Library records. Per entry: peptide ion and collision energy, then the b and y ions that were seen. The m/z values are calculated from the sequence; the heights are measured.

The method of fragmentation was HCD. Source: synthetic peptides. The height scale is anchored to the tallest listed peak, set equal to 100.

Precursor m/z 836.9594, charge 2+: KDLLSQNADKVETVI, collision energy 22
244.129|2 <b2>
332.218|3 <y3>
357.213|3 <b3>
461.261|3 <y4>
470.297|7 <b4>
557.329|6 <b5>
606.833|4 <b11 2+>
671.354|14 <b12 2+>
685.388|3 <b6>
688.424|2 <y6>
721.878|29 <b13 2+>
771.412|100 <b14 2+>
803.451|2 <y7>
870.468|2 <b8>
985.495|6 <b9>
988.531|2 <y9>
1113.590|2 <b10>
1203.622|6 <y11>
1212.658|4 <b11>
1341.701|3 <b12>

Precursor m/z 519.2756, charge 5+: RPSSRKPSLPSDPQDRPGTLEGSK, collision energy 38
147.113|20 <y1>
234.145|12 <y2>
254.161|2 <b2>
291.166|29 <y3>
292.667|2 <b5 2+>
337.202|1 <b9 3+>
356.714|6 <b6 2+>
369.552|1 <b10 3+>
394.711|2 <y8 2+>
398.563|2 <b11 3+>
420.209|11 <y4>
428.890|40 <y12 3+>
436.905|10 <b12 3+>
448.757|13 <b8 2+>
469.256|2 <b13 3+>
472.762|10 <y9 2+>
505.299|42 <b9 2+>
528.594|6 <y15 3+>
530.275|26 <y10 2+>
533.293|6 <y5>
584.326|3 <b5>
594.304|33 <y11 2+>
595.299|7 <y17 3+>
597.341|11 <b11 2+>
602.319|2 <b16 3+>
642.831|100 <y12 2+>
654.855|60 <b12 2+>
687.359|2 <b19 3+>
691.362|6 <y7>
743.860|8 <y14 2+>
788.415|9 <y8>
792.387|6 <y15 2+>
1059.543|9 <y10>
1187.601|2 <y11>
1284.654|3 <y12>

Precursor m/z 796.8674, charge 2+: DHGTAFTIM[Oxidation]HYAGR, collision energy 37
175.119|6 <y1>
253.093|100 <b2>
303.178|11 <y3>
310.115|22 <b3>
411.162|17 <b4>
466.241|12 <y4>
482.199|5 <b5>
603.300|14 <y5>
629.268|5 <b6>
1111.535|6 <y9>

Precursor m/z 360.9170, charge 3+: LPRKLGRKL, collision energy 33
132.102|1 <y1>
237.163|1 <y4 2+>
248.174|1 <b4 2+>
260.197|2 <y2>
293.705|1 <y5 2+>
304.716|1 <b5 2+>
357.753|1 <y6 2+>
411.277|1 <b7 2+>
416.298|1 <y3>
435.803|3 <y7 2+>
473.319|7 <y4>
475.325|3 <b8 2+>
484.330|100 <y8 2+>
495.340|2 <b4>
586.404|4 <y5>
714.498|7 <y6>

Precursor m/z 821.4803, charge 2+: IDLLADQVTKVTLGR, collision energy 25
175.119|5 <y1>
229.118|9 <b2>
232.140|10 <y2>
342.202|50 <b3>
345.224|6 <y3>
446.272|29 <y4>
455.286|12 <b4>
501.309|7 <y9 2+>
526.324|8 <b5>
545.341|16 <y5>
558.822|10 <y10 2+>
594.341|25 <y11 2+>
641.350|14 <b6>
650.883|37 <y12 2+>
673.436|12 <y6>
707.425|100 <y13 2+>
764.938|17 <y14 2+>
769.409|8 <b7>
774.483|40 <y7>
868.477|11 <b8>
873.552|22 <y8>
969.525|2 <b9>
1001.610|29 <y9>
1097.620|2 <b10>
1116.637|36 <y10>
1187.674|46 <y11>
1196.688|11 <b11>
1297.736|3 <b12>
1300.758|9 <y12>
1410.820|3 <b13>
1413.842|1 <y13>
1467.842|2 <b14>

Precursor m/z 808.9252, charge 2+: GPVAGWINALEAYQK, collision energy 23
147.113|13 <y1>
155.081|32 <b2>
254.150|56 <b3>
275.171|19 <y2>
325.187|58 <b4>
382.208|32 <b5>
438.235|25 <y3>
509.272|36 <y4>
568.288|63 <b6>
638.314|31 <y5>
681.372|49 <b7>
682.354|25 <y12 2+>
751.398|25 <y6>
780.414|9 <y14 2+>
795.415|8 <b8>
822.436|24 <y7>
866.452|9 <b9>
936.479|100 <y8>
979.536|10 <b10>
1049.563|98 <y9>
1108.579|13 <b11>
1179.616|9 <b12>
1235.642|39 <y10>
1292.663|92 <y11>
1342.679|7 <b13>
1363.700|47 <y12>
1462.769|7 <y13>
1470.738|5 <b14>

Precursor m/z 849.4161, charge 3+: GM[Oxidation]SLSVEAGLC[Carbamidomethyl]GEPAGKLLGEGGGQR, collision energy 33
175.119|25 <y1>
205.064|44 <b2>
292.096|52 <b3>
474.242|37 <y5>
603.284|11 <y6>
620.344|35 <y13 2+>
660.306|54 <y7>
773.390|43 <y8>
793.391|37 <y16 2+>
849.933|43 <y17 2+>
878.444|47 <y18 2+>
886.474|39 <y9>
913.963|33 <y19 2+>
978.484|47 <y20 2+>
1028.018|16 <y21 2+>
1142.628|12 <y12>
1239.680|100 <y13>
1425.745|18 <y15>
1585.775|19 <y16>

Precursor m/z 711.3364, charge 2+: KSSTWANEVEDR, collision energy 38
175.119|100 <y1>
216.134|15 <b2>
290.146|48 <y2>
303.166|5 <b3>
404.214|3 <b4>
419.188|14 <y3>
518.257|33 <y4>
560.257|1 <y9 2+>
590.293|3 <b5>
647.289|18 <y11 2+>
647.299|18 <y5>
661.330|2 <b6>
761.342|49 <y6>
775.373|1 <b7>
832.380|100 <y7>
904.416|3 <b8>
1003.484|1 <b9>
1018.459|65 <y8>
1119.506|32 <y9>
1206.539|52 <y10>
1247.554|2 <b11>
1293.571|76 <y11>